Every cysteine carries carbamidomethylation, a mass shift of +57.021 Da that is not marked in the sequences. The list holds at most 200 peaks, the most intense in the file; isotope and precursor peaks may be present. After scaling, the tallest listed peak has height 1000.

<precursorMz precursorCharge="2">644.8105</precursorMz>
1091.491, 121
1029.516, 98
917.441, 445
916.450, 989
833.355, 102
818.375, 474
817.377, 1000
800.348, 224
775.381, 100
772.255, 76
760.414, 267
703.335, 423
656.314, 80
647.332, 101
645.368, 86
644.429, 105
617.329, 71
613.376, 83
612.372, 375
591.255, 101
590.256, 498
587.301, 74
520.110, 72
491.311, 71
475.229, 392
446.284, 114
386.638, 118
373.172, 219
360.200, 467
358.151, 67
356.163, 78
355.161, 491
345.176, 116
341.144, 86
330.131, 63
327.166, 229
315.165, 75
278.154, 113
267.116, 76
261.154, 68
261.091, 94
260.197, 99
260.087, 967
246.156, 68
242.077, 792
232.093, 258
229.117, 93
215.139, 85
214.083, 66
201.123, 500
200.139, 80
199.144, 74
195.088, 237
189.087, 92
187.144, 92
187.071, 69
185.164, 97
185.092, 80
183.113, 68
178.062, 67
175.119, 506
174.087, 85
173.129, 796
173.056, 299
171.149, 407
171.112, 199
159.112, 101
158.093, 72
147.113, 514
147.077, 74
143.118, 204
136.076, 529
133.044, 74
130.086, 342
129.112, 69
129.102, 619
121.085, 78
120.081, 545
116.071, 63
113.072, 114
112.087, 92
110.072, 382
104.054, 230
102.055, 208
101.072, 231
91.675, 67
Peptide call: DGSIVNLDDNAR
ID confidence: almost certain, 99%
PTMs: none | Molecular formula: C51H85N17O22 | Calculated monoisotopic mass: 1287.6055 Da | Share of listed intensity explained: 52% | Backbone bonds with an ion: 11 of 11 | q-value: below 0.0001 | Residues whose order the peaks leave open: none
Peak labels: y7 = 817.38, y8 = 916.45, b3 = 260.09, SI-CO internal = 173.13, b3-H2O = 242.08, y1 = 175.12, SI internal = 201.12, y5 = 590.26, b4-H2O = 355.16, y7 isotope = 818.38, y3 = 360.20, y6 = 703.34, y4 = 475.23, b2 = 173.06, a3 = 232.09, y7-NH3 = 800.35, b4 = 373.17, a4 = 345.18, y5 isotope = 591.26, y9 = 1029.52, b3 isotope = 261.09, LD internal = 229.12, immonium R-NH3 = 112.09, b4-H2O isotope = 356.16, y11++ = 587.30, y1-NH3 = 158.09, y2 = 246.16, SI-H2O internal = 183.11

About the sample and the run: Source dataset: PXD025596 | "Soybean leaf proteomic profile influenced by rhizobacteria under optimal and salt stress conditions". The sample comes from Glycine max. Sample details: material: leaf; setting: growth chamber, vermiculite; time: 28 days after planting. Digestion of the proteins employed trypsin. The mass spectrometer used for acquisition was Q Exactive HF.